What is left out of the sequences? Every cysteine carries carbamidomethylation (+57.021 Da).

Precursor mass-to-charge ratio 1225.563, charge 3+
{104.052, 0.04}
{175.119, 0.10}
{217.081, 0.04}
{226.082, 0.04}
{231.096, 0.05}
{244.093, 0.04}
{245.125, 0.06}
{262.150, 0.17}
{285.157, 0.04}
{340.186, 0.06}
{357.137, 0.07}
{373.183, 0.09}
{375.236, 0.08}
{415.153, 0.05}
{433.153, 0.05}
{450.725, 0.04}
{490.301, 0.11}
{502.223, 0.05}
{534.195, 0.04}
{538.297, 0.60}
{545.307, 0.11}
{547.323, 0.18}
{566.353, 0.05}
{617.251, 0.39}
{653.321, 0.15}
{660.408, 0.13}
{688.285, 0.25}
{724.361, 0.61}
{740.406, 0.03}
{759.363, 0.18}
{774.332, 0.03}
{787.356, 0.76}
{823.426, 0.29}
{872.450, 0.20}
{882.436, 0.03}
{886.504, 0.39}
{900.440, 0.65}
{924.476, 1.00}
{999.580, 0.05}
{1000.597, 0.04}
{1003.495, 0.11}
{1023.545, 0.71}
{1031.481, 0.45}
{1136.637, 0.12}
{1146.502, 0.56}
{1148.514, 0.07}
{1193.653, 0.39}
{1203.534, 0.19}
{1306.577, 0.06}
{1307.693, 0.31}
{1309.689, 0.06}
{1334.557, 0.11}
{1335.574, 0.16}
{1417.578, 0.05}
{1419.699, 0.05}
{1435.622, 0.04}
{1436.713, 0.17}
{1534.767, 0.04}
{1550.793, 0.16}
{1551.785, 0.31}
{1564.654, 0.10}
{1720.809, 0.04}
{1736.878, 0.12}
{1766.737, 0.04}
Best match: RTDEDAVLMDGMTESDTASVNENGLVTVADYISR
How sure: 0.99
Close rivals: n/a
Modifications: none
Elemental formula: C150H244N42O61S2
Theoretical neutral mass: 3673.6723 Da
Intensity explained: 83%
Bond coverage: 28 of 33
Order not shown by the fragments: R1-D3, S15-D16, T17-A18, S19-V20
Fragment annotation: 175.119 [y1] | 262.150 [y2] | 375.236 [y3] | 538.297 [y4] | 653.321 [y5] | 724.361 [y6] | 823.426 [y7] | 924.476 [y8] | 1023.545 [y9] | 1136.637 [y10] | 1193.653 [y11] | 1307.693 [y12] | 1436.713 [y13] | 1550.793 [y14] | 1736.878 [y16] | 373.183 [b3] | 502.223 [b4] | 617.251 [b5] | 688.285 [b6] | 787.356 [b7] | 900.440 [b8] | 450.725 [b8 2+] | 1031.481 [b9] | 1146.502 [b10] | 1203.534 [b11] | 1334.557 [b12] | 1435.622 [b13] | 1564.654 [b14] | 1766.737 [b16] | 245.125 [y2-NH3] | 1419.699 [y13-NH3] | 1003.495 [y19-H2O 2+] | 882.436 [b8-H2O] | 774.332 [b14-NH3 2+] | 759.363 [a7] | 872.450 [a8] | 1306.577 [a12] | 217.081 [TD internal] | 226.082 [NE-H2O internal] | 231.096 [TE internal] | 244.093 [NE internal] | 285.157 [NGL internal] | 415.153 [NENG internal] | 433.153 [TESD internal] | 104.052 [Imm-M]

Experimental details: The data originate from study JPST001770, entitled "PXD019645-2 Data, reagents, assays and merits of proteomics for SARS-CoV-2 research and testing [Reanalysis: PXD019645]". Protease used: trypsin. Instrument of acquisition: Orbitrap Fusion Lumos.